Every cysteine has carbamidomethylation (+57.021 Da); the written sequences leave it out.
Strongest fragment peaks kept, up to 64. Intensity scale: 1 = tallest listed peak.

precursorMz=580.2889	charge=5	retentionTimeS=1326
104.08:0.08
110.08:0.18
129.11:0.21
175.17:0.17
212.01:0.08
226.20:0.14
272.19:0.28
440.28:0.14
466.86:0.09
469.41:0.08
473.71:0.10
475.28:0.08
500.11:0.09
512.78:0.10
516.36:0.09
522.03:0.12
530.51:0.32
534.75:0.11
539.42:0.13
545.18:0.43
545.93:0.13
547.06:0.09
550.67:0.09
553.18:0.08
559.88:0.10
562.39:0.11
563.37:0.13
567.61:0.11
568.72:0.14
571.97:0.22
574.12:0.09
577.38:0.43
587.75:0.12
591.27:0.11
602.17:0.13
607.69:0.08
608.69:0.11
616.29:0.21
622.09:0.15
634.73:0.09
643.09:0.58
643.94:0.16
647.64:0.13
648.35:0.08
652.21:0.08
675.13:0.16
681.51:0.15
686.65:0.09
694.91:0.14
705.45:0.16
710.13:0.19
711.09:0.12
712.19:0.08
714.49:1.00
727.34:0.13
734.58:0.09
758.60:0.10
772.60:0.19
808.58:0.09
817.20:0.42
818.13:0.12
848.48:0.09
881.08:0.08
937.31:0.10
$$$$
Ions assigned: 175.17 [y1 +R] | 272.19 [y2 +P] | 530.51 [y10++] | 643.09 [y12++ +PK] | 817.20 [y16++] | 545.18 [y16+++] | 881.08 [y18++ +GA] | 440.28 [b5] | 848.48 [y8-NH3] | 648.35 [b7-NH3] | 104.08 [immonium M] | 110.08 [immonium H]
Best hit: MPGGPKPGGGPGM(+15.99)GAPGGHPKPPHRGGGEPR
Est. probability: 0.55
Alternatives: M(+15.99)PGGPKPGGGPGMGAPGGHPKPPHRGGGEPR (0.35)
From protein: Splicing factor, proline- and glutamine-rich (Sfpq, Q8VIJ6) | Protein positions: 204-234 | Protein's organism: Mus musculus

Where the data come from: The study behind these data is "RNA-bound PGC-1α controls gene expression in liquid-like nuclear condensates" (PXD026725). The sample analysed here came from Mus musculus. The proteins were cleaved with trypsin. Fragment masses are of low resolution, good to about 0.5 m/z.